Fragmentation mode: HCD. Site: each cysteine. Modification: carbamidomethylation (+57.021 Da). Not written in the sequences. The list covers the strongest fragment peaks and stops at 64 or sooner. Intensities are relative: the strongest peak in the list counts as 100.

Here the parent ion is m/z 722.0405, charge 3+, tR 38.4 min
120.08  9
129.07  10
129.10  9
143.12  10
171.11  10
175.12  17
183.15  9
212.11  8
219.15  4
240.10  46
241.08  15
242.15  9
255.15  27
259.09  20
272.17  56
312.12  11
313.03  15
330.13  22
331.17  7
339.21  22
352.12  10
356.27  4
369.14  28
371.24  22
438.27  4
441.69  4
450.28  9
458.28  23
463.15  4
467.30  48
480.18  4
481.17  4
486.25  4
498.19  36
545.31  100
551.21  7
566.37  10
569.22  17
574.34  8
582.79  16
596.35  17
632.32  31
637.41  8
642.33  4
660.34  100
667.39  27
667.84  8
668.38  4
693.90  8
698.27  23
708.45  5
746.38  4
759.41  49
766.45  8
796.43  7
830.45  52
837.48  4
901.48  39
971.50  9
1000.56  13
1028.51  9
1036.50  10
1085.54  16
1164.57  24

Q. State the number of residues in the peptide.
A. The peptide has 20 residues.

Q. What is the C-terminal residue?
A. Residue: arginine (R).

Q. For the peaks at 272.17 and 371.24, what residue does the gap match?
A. It works out to 99.07, which fits valine (V) (residue mass 99.07).

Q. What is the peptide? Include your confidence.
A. [Gln->pyro-Glu]-QQEEAEKPLQVAAVDSSVPR (very strong)

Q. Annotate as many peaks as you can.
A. 660.34 (y6); 545.31 (y5); 272.17 (y2); 830.45 (y8); 759.41 (y7); 467.30 (int. KPLQ); 240.10 (b2); 901.48 (y9); 498.19 (b4); 632.32 (b11^2); 369.14 (b3); 255.15 (y2-NH3); 1164.57 (b10); 698.27 (b6); 458.28 (y4); 371.24 (y3); 330.13 (int. EEA); 339.21 (int. PLQ); 259.09 (int. EE); 175.12 (y1); 569.22 (b5); 582.79 (b10^2); 241.08 (int. EE-H2O); 1000.56 (y10); 312.12 (int. EEA-H2O); 143.12 (int. VA-CO); 171.11 (int. VA); 1036.50 (b9); 352.12 (b3-NH3); 242.15 (int. LQ); 212.11 (a2); 667.84 (b12^2); 551.21 (b5-H2O); 642.33 (y6-H2O); 438.27 (int. PLQV); 481.17 (b4-NH3); 480.18 (b4-H2O)

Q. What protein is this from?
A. Myeloid differentiation primary response protein MyD88 (MYD88, Q99836), residues 121 to 140.

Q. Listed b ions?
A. b2, b3, b4, b5, b6, b9, b10, b11 and b12.

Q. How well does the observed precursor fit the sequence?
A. Calculation gives m/z 722.0342, hence an error of +8.7 ppm.